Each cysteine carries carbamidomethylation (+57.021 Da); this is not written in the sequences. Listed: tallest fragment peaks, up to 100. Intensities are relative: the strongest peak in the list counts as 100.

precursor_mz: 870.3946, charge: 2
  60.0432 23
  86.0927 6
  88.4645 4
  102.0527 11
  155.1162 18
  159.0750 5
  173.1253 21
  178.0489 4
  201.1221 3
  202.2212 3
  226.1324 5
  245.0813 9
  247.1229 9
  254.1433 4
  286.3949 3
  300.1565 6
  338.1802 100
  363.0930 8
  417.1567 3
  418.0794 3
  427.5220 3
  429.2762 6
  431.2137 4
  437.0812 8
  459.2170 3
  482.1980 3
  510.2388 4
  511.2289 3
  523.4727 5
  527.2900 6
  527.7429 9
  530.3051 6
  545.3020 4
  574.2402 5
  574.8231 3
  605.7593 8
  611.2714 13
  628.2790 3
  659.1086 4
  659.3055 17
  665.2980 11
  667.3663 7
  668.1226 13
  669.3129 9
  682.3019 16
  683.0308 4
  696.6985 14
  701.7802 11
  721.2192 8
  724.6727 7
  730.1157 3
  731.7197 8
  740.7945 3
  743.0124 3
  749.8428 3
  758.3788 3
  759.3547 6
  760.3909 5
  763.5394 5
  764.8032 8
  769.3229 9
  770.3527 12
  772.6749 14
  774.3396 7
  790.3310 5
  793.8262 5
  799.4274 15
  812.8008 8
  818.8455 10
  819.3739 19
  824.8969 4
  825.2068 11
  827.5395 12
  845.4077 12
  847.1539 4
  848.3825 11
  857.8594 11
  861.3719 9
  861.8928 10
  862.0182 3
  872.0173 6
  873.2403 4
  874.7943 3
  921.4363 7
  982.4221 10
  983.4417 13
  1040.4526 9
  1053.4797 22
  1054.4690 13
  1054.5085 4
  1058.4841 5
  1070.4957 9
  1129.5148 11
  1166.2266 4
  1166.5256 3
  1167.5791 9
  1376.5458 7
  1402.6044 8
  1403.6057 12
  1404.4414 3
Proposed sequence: SIEEDIAYHATGDYR
Chance of being right: 99%
Formula: C75H110N20O28
Calculated mass: 1738.7798 Da
Precursor error: -3.0 ppm
Intensity explained: 41%
Bonds covered: 10 of 14
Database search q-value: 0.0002
From protein: Annexin (L484_022108, W9QYY2)
Protein positions: 132-146
Measured neutral mass: 1738.775 Da
Annotated peaks: 338.1802 -> y2+, 60.0432 -> imm S, 1053.4797 -> y9+, 173.1253 -> a2+, 819.3739 -> y7+, 682.3019 -> y6+, 611.2714 -> y5+, 1403.6057 -> b13+ M+1, 770.3527 -> y13++, 665.2980 -> y6-NH3+, 1129.5148 -> b10+, 861.8928 -> parent-NH3++, 982.4221 -> y8+, 1040.4526 -> b9-H2O+, 669.3129 -> b6-H2O+, 1402.6044 -> b13+, 774.3396 -> b14-H2O++, 921.4363 -> b8+, 300.1565 -> int DIA, 1058.4841 -> b9+, 574.2402 -> b5+, 431.2137 -> a4+, 510.2388 -> y4+, 459.2170 -> b4+, 201.1221 -> b2+

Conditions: organism=Morus alba. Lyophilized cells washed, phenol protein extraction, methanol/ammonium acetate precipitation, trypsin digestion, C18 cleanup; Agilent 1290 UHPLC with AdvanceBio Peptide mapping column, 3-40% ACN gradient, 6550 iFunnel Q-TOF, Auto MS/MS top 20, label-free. Sample details: material: suspension culture cells; extract: total protein, phenol extraction, tryptic digest. Peptides were produced with trypsin as the protease. Note that the data were acquired on 6550 iFunnel Q-TOF LC/MS with CID fragmentation.